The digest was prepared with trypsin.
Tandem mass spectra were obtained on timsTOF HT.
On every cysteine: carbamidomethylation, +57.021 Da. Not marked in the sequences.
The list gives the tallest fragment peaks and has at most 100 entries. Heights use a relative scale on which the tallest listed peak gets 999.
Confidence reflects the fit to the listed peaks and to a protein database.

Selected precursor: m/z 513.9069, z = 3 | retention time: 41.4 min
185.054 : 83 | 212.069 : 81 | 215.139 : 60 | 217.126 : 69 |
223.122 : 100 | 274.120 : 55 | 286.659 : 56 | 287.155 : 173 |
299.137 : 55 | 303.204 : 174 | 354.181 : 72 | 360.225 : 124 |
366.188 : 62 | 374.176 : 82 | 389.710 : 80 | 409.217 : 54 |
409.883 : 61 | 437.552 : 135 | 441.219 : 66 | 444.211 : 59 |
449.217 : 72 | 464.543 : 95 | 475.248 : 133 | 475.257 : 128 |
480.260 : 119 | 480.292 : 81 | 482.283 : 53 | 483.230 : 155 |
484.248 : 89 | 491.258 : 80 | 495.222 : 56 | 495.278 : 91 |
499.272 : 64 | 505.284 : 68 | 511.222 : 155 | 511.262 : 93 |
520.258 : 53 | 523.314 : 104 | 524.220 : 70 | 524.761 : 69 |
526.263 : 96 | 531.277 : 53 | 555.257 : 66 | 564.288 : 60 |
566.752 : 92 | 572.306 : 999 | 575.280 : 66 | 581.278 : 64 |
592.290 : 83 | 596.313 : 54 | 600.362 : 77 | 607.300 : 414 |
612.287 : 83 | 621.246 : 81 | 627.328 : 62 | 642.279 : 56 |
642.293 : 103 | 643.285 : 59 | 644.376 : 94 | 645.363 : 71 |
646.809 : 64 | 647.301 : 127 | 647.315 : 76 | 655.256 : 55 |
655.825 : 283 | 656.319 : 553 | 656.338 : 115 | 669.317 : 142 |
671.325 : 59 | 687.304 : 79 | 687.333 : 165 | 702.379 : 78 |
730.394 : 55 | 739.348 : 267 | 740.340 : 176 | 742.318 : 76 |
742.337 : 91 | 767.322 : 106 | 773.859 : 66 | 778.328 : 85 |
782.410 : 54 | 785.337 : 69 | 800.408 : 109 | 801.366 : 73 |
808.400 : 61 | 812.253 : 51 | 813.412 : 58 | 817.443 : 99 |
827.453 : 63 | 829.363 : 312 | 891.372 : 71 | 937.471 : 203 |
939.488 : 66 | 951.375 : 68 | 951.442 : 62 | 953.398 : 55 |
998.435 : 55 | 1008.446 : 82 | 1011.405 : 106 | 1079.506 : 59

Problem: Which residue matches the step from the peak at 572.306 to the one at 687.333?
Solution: The peaks are 115.027 apart, matching aspartate (D) with residue mass 115.027.

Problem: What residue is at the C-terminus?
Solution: That is lysine (K).

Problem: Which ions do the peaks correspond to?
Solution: 303.204 is y3, 360.225 is y4, 475.248 is y5, 572.306 is y6, 286.659 is y6^2+, 687.333 is y7, 800.408 is y8, 937.471 is y9, 607.300 is y11^2+, 655.825 is y12^2+, 437.552 is y12^3+, 669.317 is y7-H2O, 782.410 is y8-H2O, 524.761 is y10-H2O^2+, 646.809 is y12-H2O^2+, 647.315 is y12-NH3^2+, 212.069 is b2-H2O, 951.375 is b8-NH3, 299.137 is a3, 495.222 is internal EHLD, 739.348 is internal PFEHLD

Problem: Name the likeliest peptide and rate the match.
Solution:
  DNPFEHLDPN[Deamidated]GVGK (firm)